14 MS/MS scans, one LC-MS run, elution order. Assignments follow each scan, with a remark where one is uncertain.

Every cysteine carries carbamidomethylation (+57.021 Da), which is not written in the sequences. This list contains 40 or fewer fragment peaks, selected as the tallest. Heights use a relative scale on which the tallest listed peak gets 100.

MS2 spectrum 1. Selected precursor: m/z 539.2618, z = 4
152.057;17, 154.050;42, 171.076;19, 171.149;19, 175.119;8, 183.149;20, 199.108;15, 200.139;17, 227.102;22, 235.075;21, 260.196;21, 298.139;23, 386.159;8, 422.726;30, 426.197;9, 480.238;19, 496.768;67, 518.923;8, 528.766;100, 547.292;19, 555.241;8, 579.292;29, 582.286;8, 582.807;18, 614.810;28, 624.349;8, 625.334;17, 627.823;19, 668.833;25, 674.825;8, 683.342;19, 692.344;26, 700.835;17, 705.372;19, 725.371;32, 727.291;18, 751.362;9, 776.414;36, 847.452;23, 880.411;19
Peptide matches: {"AKPEAGAEGDATPDRPAM(ox)TPR": "probable"}
Modifications: oxidation on M18
Calculated mass: 2153.0171 Da
Fragment matches:
ion	m/z
y9^2	528.766
y9-CH4SO^2	496.768
y7^2	422.726
y10^2	579.292
y11^2	614.810
y13-CH4SO^2	668.833
int PEA	298.139
y10-CH4SO^2	547.292
y8^2	480.238
y11-CH4SO^2	582.807
y13^2	700.835
b2	200.139
b7	625.334
int PEAGA	426.197
y6-CH4SO	624.349
int PEAGAE	555.241
y1	175.119

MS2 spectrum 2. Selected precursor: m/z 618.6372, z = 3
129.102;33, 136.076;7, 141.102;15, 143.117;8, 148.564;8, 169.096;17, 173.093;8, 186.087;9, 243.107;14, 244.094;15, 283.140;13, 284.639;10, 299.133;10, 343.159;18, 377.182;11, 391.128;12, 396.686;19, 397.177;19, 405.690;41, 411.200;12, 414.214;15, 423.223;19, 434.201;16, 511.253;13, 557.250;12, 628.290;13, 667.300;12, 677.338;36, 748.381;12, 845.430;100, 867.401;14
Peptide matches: {"QDVPAGGQGGAAPATSEAAAK": "probable"}
Modifications: none
Calculated mass: 1852.8915 Da
Fragment matches:
ion	m/z
y9	845.430
y7	677.338
y1-H2O	129.102
y9^2	423.223
b3	343.159
int PA	169.096
y9-H2O^2	414.214
int PA-CO	141.102
b2	244.094
b10	867.401
int GGQ	243.107
int PAGG	283.140
b5	511.253
int PAGGQ	411.200
y8	748.381
int GQ	186.087
int AT	173.093

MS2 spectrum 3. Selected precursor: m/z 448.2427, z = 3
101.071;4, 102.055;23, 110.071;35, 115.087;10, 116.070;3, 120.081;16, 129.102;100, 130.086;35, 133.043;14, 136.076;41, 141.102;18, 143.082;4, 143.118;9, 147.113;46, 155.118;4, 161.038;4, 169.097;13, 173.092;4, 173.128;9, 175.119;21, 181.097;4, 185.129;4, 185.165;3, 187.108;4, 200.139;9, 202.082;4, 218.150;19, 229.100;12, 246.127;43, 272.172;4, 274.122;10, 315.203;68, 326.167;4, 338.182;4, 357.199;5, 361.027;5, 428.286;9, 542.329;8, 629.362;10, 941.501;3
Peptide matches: {"CIKPNTSNLPAK": "secure"}
Modifications: only the fixed ones
Calculated mass: 1341.7075 Da
Fragment matches:
ion	m/z
y1-H2O	129.102
y3	315.203
y1	147.113
a2	246.127
y1-NH3	130.086
y2	218.150
int PA-CO	141.102
a1	133.043
int PA	169.097
b2	274.122
y6	629.362
y4	428.286
y2-H2O	200.139
y5	542.329
int SN	202.082
y9	941.501

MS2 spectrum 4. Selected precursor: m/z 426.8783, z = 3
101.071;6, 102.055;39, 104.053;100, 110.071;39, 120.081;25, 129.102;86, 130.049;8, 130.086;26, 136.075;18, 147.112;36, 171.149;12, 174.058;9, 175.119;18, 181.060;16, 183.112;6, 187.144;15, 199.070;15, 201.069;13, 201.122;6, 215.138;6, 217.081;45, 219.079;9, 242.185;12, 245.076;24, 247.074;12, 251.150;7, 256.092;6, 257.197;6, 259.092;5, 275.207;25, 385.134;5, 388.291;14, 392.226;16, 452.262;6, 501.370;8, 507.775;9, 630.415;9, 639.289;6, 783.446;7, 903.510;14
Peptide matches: {"MDEGSEELLKK": "secure"}
Modifications: none
Calculated mass: 1277.6173 Da
Fragment matches:
ion	m/z
immonium M	104.053
y1-H2O	129.102
immonium E	102.055
y1	147.112
y1-NH3	130.086
y2	275.207
y8	903.510
y3	388.291
b2	247.074
y5	630.415
y9-H2O^2	507.775
a2	219.079
y4	501.370
y8^2	452.262
y2-H2O	257.197

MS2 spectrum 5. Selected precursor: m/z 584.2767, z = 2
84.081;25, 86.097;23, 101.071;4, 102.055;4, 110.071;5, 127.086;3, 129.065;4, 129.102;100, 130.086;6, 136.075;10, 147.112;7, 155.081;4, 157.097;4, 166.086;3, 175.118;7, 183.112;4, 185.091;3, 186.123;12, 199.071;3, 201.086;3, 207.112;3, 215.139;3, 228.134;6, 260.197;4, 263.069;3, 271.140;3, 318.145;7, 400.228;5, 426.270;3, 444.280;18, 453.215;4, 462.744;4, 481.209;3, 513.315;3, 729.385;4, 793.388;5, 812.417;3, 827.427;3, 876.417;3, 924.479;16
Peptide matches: {"GAVM(ox)DTLM(ox)AAR": "probable"}
Modifications: oxidation on M4 and oxidation on M8
Calculated mass: 1166.5424 Da
Fragment matches:
ion	m/z
immonium L/I	86.097
y1	175.118
b3	228.134
y7	793.388
y4-CH4SO	400.228
y7-CH4SO	729.385
a2	101.071
b2	129.065
y5-CH4SO	513.315

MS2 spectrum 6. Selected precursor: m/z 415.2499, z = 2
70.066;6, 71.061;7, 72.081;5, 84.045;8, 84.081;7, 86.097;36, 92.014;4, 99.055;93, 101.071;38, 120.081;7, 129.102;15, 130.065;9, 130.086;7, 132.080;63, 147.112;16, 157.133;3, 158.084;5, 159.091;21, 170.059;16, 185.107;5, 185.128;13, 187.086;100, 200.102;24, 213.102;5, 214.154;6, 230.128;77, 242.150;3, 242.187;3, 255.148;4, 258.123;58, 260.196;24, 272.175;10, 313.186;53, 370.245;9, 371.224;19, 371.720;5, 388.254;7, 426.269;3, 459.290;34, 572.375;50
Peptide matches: {"AWIAQIK": "secure"}
Modifications: none
Calculated mass: 828.4858 Da
Fragment matches:
ion	m/z
a2	230.128
b2	258.123
int IAQ	313.186
y5	572.375
immonium Q	101.071
immonium L/I	86.097
y4	459.290
y2	260.196
immonium W	159.091
y3-NH3	371.224
y1	147.112
y1-H2O	129.102
y3-H2O	370.245
immonium Q-NH3	84.045
y1-NH3	130.086
immonium K-NH3	84.081
y3	388.254
int IAQI	426.269
y2-H2O	242.187

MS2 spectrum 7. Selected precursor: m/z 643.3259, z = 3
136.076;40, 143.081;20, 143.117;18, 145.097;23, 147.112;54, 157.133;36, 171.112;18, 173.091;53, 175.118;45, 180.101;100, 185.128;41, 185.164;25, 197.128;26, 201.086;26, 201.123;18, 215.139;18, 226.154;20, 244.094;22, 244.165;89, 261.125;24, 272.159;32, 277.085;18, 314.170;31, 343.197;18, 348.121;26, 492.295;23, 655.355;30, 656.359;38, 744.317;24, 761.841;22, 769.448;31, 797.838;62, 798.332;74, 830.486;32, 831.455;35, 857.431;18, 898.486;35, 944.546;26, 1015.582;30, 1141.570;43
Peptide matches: {"IM(ox)EALSVLQMHSDNVPK": "uncertain", "IMEALSVLQM(ox)HSDNVPK": "outside chance"}
Fragment matches (best match):
ion	m/z
y2	244.165
y1	147.112
b2-CH4SO	197.128
b2	261.125
y2-H2O	226.154

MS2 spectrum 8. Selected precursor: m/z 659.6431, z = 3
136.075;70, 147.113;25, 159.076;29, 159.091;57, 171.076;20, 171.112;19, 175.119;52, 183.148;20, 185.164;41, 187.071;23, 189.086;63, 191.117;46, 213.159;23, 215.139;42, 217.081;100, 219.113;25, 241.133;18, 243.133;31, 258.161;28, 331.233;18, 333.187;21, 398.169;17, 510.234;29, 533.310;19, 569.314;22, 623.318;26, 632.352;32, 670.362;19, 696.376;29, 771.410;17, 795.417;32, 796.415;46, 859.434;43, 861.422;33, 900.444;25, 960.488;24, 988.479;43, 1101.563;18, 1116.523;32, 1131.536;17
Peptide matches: {"AFTWGDKDGVNYLTM(ox)SR": "probable"}
Modifications: oxidation on M15
Calculated mass: 1975.9098 Da
Fragment matches:
ion	m/z
immonium Y	136.075
immonium W	159.091
y1	175.119
a2	191.117
y4	510.234
y5	623.318
b2	219.113

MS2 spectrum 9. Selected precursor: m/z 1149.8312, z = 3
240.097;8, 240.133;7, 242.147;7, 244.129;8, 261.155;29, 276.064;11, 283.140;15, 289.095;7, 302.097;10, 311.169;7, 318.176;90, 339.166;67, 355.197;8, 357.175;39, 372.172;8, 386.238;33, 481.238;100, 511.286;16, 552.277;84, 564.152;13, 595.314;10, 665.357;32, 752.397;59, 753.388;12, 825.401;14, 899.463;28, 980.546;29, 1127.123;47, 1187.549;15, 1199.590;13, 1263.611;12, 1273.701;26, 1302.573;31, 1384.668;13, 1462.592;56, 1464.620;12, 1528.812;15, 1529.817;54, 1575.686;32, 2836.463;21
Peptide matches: {"EVQIEEEKEEADDAEQLCDCQFSLAYGNK": "probable"}
Modifications: only the fixed ones
Calculated mass: 3446.4766 Da
Fragment matches:
ion	m/z
y4	481.238
y3	318.176
y5	552.277
b3-H2O	339.166
y7	752.397
y12	1462.592
b3	357.175
y13	1575.686
y6	665.357
y11	1302.573
y2	261.155
y8	899.463
y10	1187.549
int CDCQ	564.152
int CD	276.064
int ADD	302.097
y2-NH3	244.129
int IEE	372.172
int CQ	289.095
int QI	242.147

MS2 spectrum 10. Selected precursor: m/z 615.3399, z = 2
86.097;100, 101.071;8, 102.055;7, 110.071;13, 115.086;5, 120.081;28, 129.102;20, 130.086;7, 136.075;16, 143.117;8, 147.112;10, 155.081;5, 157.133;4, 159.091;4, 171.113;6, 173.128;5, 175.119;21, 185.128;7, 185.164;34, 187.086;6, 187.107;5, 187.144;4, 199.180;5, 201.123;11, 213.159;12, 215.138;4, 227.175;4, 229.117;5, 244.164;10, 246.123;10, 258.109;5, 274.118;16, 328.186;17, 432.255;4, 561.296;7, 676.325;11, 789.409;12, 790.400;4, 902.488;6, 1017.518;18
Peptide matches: {"IVDRAMQQLR": "favoured"}
Fragment matches:
ion	m/z
immonium L/I	86.097
a2	185.164
y1	175.119
y8	1017.518
b3	328.186
b2	213.159
immonium Q	101.071
y7	902.488

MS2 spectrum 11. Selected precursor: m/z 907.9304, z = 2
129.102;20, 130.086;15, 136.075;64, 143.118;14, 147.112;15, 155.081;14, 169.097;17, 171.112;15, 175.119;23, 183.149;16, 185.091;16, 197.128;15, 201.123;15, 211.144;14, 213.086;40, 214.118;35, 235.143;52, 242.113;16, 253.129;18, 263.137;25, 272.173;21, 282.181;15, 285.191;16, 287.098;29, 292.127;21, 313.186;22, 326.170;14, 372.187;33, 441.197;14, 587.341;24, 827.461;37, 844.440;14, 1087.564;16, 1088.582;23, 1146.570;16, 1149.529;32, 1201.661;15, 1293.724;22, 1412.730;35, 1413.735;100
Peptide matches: {"YVAGDYGFDPLNLQDK": "probable"}
Modifications: none
Calculated mass: 1813.8523 Da
Fragment matches:
ion	m/z
immonium Y	136.075
a2	235.143
y7	827.461
y3-H2O	372.187
b2	263.137
y1-H2O	129.102
y10	1146.570
y1	147.112
y1-NH3	130.086
int DPL	326.170

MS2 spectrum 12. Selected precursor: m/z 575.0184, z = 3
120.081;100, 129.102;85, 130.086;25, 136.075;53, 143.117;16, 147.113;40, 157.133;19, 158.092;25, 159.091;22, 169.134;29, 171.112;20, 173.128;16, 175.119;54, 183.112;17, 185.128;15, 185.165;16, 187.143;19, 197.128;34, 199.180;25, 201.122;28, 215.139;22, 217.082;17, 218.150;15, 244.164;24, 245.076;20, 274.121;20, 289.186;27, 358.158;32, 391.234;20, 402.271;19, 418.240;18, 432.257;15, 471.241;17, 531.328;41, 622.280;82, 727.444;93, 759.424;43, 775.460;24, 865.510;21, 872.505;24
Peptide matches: {"KLPSSVGLTLPVIGSVR": "probable"}
Modifications: none
Calculated mass: 1722.0404 Da
Fragment matches:
ion	m/z
y7	727.444
y1	175.119
y5	531.328
y1-NH3	158.092
b9-H2O	865.510
y4	418.240

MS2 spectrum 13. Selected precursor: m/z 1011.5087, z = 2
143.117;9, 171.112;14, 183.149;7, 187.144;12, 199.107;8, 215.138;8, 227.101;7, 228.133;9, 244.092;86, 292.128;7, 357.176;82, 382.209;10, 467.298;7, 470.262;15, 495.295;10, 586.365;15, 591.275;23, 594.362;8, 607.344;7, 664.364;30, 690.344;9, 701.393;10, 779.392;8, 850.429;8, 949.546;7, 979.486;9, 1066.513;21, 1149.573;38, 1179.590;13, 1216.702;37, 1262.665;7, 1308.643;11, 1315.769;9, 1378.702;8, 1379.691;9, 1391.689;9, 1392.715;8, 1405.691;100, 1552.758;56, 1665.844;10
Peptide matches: {"DQLIFPEISYDDVAQLR": "secure"}
Modifications: none
Calculated mass: 2021.0106 Da
Fragment matches:
ion	m/z
y12	1405.691
b2	244.092
b3	357.176
y13	1552.758
y9	1066.513
y5	586.365
b4	470.262
int VA	171.112
y10	1179.590
y11	1308.643
y6	701.393
y14	1665.844
int VA-CO	143.117
y8	979.486
int PE-CO	199.107
int PE	227.101

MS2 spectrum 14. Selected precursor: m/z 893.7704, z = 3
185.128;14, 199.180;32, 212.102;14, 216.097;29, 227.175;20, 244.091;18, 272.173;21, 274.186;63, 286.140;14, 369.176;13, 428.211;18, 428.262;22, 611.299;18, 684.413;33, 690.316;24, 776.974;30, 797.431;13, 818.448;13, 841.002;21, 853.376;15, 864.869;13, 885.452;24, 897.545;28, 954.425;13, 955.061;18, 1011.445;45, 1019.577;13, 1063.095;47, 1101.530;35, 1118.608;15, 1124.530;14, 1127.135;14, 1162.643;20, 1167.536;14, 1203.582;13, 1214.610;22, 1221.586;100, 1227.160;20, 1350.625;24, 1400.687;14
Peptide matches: {"NTELDTGLGLDSIEPLGTYWDDVR": "probable"}
Modifications: none
Calculated mass: 2678.2712 Da
Fragment matches:
ion	m/z
y10	1221.586
y2	274.186
y8	1011.445
b2	216.097
y11	1350.625
y5	690.316
y10^2	611.299
y6	853.376
y9	1124.530
int GLD	286.140
y10-H2O	1203.582
y7	954.425

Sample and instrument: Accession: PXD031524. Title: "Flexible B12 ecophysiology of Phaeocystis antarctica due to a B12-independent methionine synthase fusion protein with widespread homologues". The analysed material came from Phaeocystis antarctica. The digest was prepared with trypsin. Analysis was carried out on Q Exactive.